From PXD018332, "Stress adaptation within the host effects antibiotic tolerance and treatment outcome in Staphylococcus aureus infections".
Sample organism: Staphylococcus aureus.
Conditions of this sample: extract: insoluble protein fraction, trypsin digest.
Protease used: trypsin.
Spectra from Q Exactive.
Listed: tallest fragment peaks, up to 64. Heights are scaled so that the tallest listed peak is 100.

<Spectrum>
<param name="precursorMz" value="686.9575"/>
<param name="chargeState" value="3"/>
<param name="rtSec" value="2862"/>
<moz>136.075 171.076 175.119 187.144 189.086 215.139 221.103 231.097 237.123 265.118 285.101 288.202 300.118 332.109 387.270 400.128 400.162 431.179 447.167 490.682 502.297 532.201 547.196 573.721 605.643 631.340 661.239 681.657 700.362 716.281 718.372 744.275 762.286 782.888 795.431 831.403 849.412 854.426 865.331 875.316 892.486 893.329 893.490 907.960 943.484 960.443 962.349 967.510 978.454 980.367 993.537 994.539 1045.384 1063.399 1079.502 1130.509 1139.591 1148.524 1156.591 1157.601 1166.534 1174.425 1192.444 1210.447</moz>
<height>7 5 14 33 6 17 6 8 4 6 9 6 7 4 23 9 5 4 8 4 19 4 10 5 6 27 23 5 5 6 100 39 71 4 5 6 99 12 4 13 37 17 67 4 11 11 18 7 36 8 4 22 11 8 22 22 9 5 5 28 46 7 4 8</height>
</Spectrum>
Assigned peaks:
175.119: y1 +R
288.202: y2 +I
387.270: y3 +V
502.297: y4 +D
631.340: y5 +E
718.372: y6 +S
849.412: y7 +M
978.454: y8 +E
1079.502: y9 +T
1166.534: y10 +S
285.101: b2 +M[Oxidation]H
400.128: b3 +D
547.196: b4 +F
661.239: b5 +N
762.286: b6 +T
893.329: b7 +M
447.167: b7^2+
980.367: b8 +S
490.682: b8^2+
1210.447: b10 +TE
700.362: y6-18
831.403: y7-18
960.443: y8-18
1148.524: y10-18
221.103: b2-64
744.275: b6-18
875.316: b7-18
962.349: b8-18
1063.399: b9-18
532.201: b9-18^2+
1192.444: b10-18
865.331: a7
171.076: int ST-18
189.086: int ST
231.097: int TE
332.109: int SED
400.162: int HDF
431.179: int SEDV
Peptide candidates:
1. M[Oxidation]HDFNTMSTEMSEDVIR, 0.99
Mass error: +0.7 ppm
Matched intensity: 67%
Cleavages seen: 15 of 16
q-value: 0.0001
Protein: Formate acetyltransferase (pflB, Q99WZ7)
Location: 198-214
Protein's organism: Staphylococcus aureus
Precursor neutral mass: 2057.851 Da
Order not fixed by the main ion series: M1-H2